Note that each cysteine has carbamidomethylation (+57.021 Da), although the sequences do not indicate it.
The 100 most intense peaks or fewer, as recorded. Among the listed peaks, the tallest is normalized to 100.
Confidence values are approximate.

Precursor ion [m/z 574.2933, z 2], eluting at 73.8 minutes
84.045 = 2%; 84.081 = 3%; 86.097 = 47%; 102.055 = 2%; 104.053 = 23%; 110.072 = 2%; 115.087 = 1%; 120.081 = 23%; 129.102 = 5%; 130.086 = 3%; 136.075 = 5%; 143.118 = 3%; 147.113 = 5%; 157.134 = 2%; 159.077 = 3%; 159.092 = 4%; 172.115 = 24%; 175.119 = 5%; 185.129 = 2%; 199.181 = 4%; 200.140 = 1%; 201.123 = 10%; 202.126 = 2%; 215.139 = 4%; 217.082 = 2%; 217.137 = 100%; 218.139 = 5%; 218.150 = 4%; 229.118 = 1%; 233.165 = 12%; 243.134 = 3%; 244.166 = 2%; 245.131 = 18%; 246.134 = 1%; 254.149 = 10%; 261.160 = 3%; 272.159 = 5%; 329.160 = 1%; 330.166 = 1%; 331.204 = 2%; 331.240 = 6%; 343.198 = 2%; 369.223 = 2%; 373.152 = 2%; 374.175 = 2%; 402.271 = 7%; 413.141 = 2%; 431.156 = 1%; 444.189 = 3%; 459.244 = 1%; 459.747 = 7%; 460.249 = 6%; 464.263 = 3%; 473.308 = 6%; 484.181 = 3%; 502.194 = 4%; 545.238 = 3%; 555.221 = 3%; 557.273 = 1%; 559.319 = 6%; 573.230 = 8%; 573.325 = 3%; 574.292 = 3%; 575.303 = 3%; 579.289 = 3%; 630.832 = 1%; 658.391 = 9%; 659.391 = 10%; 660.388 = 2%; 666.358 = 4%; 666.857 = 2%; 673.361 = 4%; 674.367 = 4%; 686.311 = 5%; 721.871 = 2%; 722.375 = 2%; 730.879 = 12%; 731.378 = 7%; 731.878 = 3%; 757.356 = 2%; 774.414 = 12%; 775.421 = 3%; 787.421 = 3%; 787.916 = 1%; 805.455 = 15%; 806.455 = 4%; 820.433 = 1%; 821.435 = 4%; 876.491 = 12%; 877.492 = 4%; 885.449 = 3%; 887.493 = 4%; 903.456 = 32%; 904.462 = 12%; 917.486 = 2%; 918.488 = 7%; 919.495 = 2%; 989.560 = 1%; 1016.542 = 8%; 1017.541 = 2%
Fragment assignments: [(84.05, "imm E-H2O"), (84.08, "imm K-NH3"), (86.10, "imm L/I"), (102.06, "imm E"), (104.05, "imm M"), (129.10, "y1-H2O"), (130.09, "y1-NH3"), (147.11, "y1"), (157.13, "AL-CO internal"), (159.09, "imm W"), (185.13, "AL internal"), (200.14, "y2-H2O"), (201.12, "y2-NH3"), (202.13, "y2-NH3 13C"), (215.14, "IE-CO internal"), (217.14, "a2"), (218.14, "a2 13C"), (218.15, "y2"), (243.13, "IE internal"), (245.13, "b2"), (246.13, "b2 13C"), (329.16, "WAA internal"), (373.15, "DWA internal"), (374.18, "b3"), (402.27, "y4"), (431.16, "EDW internal"), (444.19, "DWAA internal"), (473.31, "y5"), (502.19, "EDWA internal"), (574.29, "precursor++"), (659.39, "y6"), (660.39, "y6 13C"), (774.41, "y7"), (775.42, "y7 13C"), (885.45, "y8-H2O"), (903.46, "y8"), (904.46, "y8 13C"), (1016.54, "y9"), (1017.54, "y9 13C")]
Sequences that fit:
1. MIEDWAALAK (prob. 99%)
Modifications: none
Elemental formula: C52H82N12O15S
Theoretical neutral mass: 1146.5743 Da
Precursor mass error: -2.0 ppm
Matched intensity: 56%

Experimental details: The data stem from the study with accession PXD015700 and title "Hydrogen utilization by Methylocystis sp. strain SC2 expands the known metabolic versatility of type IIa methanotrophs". Organism(s): Methylocystis hydrogenophila. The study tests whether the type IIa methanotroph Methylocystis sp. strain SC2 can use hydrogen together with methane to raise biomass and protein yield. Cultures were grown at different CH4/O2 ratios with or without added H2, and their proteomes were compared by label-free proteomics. Sample details: strain: SC2; material: cells. The proteins underwent trypsin digestion. Measured on Q Exactive.